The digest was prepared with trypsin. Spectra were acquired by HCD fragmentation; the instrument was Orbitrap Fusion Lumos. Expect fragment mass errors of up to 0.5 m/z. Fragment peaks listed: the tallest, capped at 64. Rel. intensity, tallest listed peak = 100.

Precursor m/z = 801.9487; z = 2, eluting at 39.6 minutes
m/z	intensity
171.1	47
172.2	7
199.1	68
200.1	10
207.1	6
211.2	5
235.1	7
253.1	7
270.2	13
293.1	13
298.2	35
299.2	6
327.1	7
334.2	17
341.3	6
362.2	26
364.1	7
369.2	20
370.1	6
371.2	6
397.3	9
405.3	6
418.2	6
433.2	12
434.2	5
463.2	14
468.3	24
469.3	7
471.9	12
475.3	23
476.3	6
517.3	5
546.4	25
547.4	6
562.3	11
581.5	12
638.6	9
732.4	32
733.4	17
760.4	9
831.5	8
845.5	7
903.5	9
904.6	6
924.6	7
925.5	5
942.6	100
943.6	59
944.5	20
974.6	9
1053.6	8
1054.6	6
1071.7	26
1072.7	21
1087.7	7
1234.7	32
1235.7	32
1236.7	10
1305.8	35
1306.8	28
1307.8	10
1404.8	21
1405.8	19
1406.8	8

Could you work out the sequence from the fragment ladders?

The precursor, m/z 801.9487 with charge state 2+, has neutral mass 1601.883 Da.

y-ion ladder, read starting at the C-terminus, from H2O plus a proton (19.018):
y ion 362.2: +343.2 = an unassigned stretch
y ion 475.3: +113.1 = L/I
y ion 546.4: +71.1 = A
y ion 732.4: +186.0 = W
y ion 845.5: +113.1 = L/I
y ion 942.6: +97.1 = P
y ion 1071.7: +129.1 = E
y ion 1234.7: +163.0 = Y
y ion 1305.8: +71.1 = A
y ion 1404.8: +99.0 = V
MH+ - last y ion: 198.1 = possibly P + T, or V + V

b series read N-terminus first; origin at a proton (1.007):
b2 199.1: +198.1 = possibly P + T, or V + V
b3 298.2: +99.1 = V
b4 369.2: +71.0 = A

Reading, N- to C-terminus: [198.1 Da]VAYEPLWAL[343.2 Da] (unresolved stretches are given as masses). Mass does not tell L from I, so L stands for either.

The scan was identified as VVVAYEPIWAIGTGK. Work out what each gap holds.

198.1 Da is VV, whose residues add up to 198.137.
343.2 Da is GTGK, whose residues add up to 343.186.
Calculated mass 1601.882 Da; observed 1601.883 Da.

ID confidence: 99%
Interpreted peaks:
ion	m/z
y4	362.2
y5	475.3
y6	546.4
y7	732.4
y8	845.5
y9	942.6
y9++	471.9
y10	1071.7
y11	1234.7
y12	1305.8
y13	1404.8
b2	199.1
b3	298.2
b4	369.2
y9-H2O	924.6
y10-H2O	1053.6
a2	171.1
a3	270.2
a4	341.3
b4 isotope	370.1
y5 isotope	476.3
y6 isotope	547.4
y7 isotope	733.4
y9 isotope	943.6
y10 isotope	1072.7
y12 isotope	1306.8
y13 isotope	1405.8